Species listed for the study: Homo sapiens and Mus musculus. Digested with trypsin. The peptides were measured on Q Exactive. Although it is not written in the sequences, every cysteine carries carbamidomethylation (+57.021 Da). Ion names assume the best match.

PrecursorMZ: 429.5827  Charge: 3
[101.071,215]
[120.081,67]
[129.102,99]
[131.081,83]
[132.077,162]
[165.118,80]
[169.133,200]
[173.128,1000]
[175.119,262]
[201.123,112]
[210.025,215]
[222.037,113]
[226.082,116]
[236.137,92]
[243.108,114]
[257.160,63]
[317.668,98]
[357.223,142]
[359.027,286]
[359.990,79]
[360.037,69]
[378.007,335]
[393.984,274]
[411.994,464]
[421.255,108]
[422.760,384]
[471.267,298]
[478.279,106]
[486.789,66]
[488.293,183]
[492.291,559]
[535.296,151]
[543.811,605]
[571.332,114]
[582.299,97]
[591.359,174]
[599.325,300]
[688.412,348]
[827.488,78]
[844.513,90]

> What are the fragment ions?
175.119 y1 +R | 421.255 y3 +FV | 492.291 y4 +A | 591.359 y5 +V | 688.412 y6 +P | 357.223 b3 +RSI | 471.267 b4 +N | 236.137 b4++ | 599.325 b5 +Q | 257.160 y2-NH3 | 582.299 b5-NH3 | 571.332 a5 | 101.071 imm. Q | 120.081 imm. F

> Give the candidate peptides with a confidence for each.
RSINQPVAFVR
P(correct): 99%